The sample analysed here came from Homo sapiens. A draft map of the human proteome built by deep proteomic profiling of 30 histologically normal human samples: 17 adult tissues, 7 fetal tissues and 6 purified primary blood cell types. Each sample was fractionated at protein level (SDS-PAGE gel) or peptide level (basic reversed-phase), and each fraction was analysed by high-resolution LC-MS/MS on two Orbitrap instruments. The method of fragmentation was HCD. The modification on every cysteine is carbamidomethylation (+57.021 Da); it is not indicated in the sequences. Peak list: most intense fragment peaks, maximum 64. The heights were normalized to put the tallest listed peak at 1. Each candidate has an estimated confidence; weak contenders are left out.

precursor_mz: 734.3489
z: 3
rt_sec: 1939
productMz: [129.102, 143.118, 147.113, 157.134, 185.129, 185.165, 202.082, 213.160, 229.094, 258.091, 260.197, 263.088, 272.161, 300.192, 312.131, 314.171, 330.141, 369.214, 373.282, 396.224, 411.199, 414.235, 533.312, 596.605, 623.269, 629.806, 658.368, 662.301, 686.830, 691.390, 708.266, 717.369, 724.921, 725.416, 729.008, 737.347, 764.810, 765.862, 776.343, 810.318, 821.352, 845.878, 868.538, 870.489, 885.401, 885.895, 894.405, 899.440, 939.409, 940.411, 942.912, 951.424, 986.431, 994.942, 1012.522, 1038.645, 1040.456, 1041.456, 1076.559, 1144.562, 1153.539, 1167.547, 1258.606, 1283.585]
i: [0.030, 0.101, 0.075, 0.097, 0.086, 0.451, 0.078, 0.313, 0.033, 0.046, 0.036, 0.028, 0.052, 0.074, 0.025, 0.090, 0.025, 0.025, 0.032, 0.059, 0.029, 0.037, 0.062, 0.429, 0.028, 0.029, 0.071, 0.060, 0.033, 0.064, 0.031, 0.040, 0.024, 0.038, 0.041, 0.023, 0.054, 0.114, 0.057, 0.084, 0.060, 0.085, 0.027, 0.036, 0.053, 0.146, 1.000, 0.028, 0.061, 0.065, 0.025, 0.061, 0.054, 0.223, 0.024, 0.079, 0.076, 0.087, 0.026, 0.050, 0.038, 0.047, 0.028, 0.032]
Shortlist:
1. IVSNPCGTNNGGCSHLCLIK, firm
PTMs: only the fixed ones | Formula: C89H149N29O30S3 | Theoretical neutral mass: 2200.0187 Da | Share of listed intensity explained: 63% | Backbone bonds with an ion: 14 of 19 | Organism: Homo sapiens | Measured neutral mass: 2200.025 Da | Residues the ladder does not order: I1-V2, G11-C13, S14-L16
Interpreted peaks:
ion	m/z
y(1)	147.113
y(2)	260.197
y(3)	373.282
y(4)	533.312
y(7)	870.489
y(10)	1144.562
y(11)	1258.606
y(11) 2+	629.806
y(12) 2+	686.830
y(13) 2+	737.347
y(14) 2+	765.862
y(15) 2+	845.878
y(16) 2+	894.405
y(17) 2+	951.424
y(18) 2+	994.942
b(2)	213.160
b(3)	300.192
b(4)	414.235
y(1)-H2O	129.102
y(16)-H2O 2+	885.401
y(16)-NH3 2+	885.895
y(17)-NH3 2+	942.912
y(18)-NH3 2+	986.431
b(4)-H2O	396.224
b(10)-NH3	1040.456
a(2)	185.165
SN internal	202.082
NN internal	229.094
PC internal	258.091
TNN-H2O internal	312.131
TNN internal	330.141
b(10)-NH3 isotope	1041.456